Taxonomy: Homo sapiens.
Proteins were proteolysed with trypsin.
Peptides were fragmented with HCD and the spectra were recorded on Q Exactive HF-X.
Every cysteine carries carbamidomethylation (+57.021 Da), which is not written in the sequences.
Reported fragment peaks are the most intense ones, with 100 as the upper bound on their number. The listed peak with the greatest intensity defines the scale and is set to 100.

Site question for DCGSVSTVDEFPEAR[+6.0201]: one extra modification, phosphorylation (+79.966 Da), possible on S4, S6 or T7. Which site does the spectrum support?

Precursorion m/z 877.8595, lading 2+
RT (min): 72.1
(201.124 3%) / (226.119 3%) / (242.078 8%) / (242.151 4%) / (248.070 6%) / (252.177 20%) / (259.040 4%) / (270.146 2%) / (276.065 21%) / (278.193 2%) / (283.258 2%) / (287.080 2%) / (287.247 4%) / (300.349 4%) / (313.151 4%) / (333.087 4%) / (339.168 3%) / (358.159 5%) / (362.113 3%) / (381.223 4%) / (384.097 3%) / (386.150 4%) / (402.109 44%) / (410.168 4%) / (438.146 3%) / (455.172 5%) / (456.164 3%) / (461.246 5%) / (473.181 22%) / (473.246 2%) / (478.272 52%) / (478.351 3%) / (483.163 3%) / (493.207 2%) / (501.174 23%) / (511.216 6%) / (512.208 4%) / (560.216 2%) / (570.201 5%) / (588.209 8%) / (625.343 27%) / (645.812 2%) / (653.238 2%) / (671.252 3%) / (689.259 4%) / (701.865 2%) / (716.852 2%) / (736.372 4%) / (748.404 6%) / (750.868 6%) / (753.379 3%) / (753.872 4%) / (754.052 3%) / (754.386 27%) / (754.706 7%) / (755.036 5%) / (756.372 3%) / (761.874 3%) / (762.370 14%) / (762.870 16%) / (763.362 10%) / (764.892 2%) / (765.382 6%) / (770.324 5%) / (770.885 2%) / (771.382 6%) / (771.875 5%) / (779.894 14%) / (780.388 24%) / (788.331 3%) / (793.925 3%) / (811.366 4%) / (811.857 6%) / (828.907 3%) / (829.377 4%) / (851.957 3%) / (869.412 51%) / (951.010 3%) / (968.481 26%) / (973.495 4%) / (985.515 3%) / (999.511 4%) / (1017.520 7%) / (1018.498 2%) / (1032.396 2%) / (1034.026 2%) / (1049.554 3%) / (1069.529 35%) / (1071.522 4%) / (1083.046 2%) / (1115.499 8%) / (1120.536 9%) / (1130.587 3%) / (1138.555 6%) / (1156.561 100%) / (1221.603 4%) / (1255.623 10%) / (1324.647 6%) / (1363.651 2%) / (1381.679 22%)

Checked against y10 at 1156.561 and y11 at 1255.623: S4 fits, no fit for S6. With the modification on S4 there is a fit to y9 at 1069.529, y10 at 1156.561 and y11 at 1255.623; with it on T7 there is not. The modified residue is S4: DCGS[+79.9663]VSTVDEFPEAR[+6.0201].

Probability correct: 99%
Labelled peaks: 201.12 -> int(TV), 248.07 -> a2, 252.18 -> y2, 276.07 -> b2, 333.09 -> b3, 381.22 -> y3, 402.11 -> b4-H3PO4, 461.25 -> y4-NH3, 478.27 -> y4, 501.17 -> b5-H3PO4, 588.21 -> b6-H3PO4, 625.34 -> y5, 689.26 -> b7-H3PO4, 736.37 -> y6-H2O, 754.39 -> y6, 788.33 -> b8-H3PO4, 869.41 -> y7, 968.48 -> y8, 1032.40 -> b10-H3PO4, 1069.53 -> y9, 1138.56 -> y10-H2O, 1156.56 -> y10, 1255.62 -> y11, 1324.65 -> y12-H3PO4, 1381.68 -> y13-H3PO4